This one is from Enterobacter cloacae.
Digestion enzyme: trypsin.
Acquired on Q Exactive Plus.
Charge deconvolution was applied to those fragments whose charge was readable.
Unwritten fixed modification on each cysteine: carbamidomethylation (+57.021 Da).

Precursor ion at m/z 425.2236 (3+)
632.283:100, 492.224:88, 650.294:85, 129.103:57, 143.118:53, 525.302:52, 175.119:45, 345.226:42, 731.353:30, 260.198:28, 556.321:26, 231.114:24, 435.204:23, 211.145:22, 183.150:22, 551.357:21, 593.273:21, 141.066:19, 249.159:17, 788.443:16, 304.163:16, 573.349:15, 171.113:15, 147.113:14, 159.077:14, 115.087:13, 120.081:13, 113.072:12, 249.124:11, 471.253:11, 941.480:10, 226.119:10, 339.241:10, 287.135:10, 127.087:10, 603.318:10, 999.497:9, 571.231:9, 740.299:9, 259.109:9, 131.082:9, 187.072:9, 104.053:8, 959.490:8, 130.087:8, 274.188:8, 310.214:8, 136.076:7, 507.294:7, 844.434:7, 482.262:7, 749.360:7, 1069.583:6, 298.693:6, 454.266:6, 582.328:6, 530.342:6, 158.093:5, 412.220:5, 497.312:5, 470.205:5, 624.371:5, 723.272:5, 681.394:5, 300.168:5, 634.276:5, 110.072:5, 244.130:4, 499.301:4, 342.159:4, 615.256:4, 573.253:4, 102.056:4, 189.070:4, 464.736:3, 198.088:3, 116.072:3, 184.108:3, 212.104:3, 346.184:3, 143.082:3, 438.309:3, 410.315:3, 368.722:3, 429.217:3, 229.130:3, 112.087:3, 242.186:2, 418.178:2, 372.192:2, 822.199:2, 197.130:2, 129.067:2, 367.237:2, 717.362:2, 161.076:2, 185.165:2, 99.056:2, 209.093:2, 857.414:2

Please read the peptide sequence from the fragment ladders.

The precursor ion (m/z 425.2236, charge 3+) has a neutral mass of 1272.649 Da.

y series (read from the C-terminus; start 19.018, water plus a proton):
y1 175.119: +156.101 = R
y2 304.163: +129.044 = E
y3 435.204: +131.041 = M
y4 492.224: +57.020 = G
y5 593.273: +101.049 = T
y6 650.294: +57.021 = G
y7 749.360: +99.066 = V
Remainder from the last y ion to MH+: 524.30 = residues not identified by this step

Beginning at a proton (1.007), read the b ions from the N-terminus:
b(n) 187.072: +186.065 = possibly W, or A + D, or E + G (order not shown)
b(n) 412.220: +225.148 = possibly K + P (order not shown)
b(n) 525.302: +113.082 = L/I
b(n) 624.371: +99.069 = V
b(n) 681.394: +57.023 = G

That gives <gap 186.065><gap 225.148>LVGTGMER; these steps do not settle the rest. Each L may be isoleucine.

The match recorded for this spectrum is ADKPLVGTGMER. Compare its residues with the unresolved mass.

186.065 Da is AD, whose residues add up to 186.064.
225.148 Da is KP, whose residues add up to 225.148.
Total: 1272.650 Da calculated, 1272.649 Da from the precursor.

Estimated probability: 99%
Fragment ions: imm(E) (102.056); imm(M) (104.053); imm(R-NH3) (112.087); y(1)-NH3+ (158.093); a(2)+ (159.077); internal GM-CO (161.076); y(1)+ (175.119); internal PL-CO (183.150); b(2)+ (187.072); internal GM (189.070); internal PL (211.145); internal DK (244.130); y(2)-NH3+ (287.135); y(2)+ (304.163); internal PLV (310.214); internal KPL (339.241); internal PLVG (367.237); b(4)+ (412.220); y(3)-NH3+ (418.178); y(3)+ (435.204); internal KPLV (438.309); internal DKPL (454.266); y(9)-H2O++ (471.253); y(4)+ (492.224); a(5)+ (497.312); b(5)-H2O+ (507.294); b(5)+ (525.302); y(5)+ (593.273); b(6)+ (624.371); y(6)-H2O+ (632.283); y(6)+ (650.294); b(7)+ (681.394); y(7)-H2O+ (731.353); y(7)+ (749.360); y(8)-H2O+ (844.434); y(10)-H2O+ (1069.583)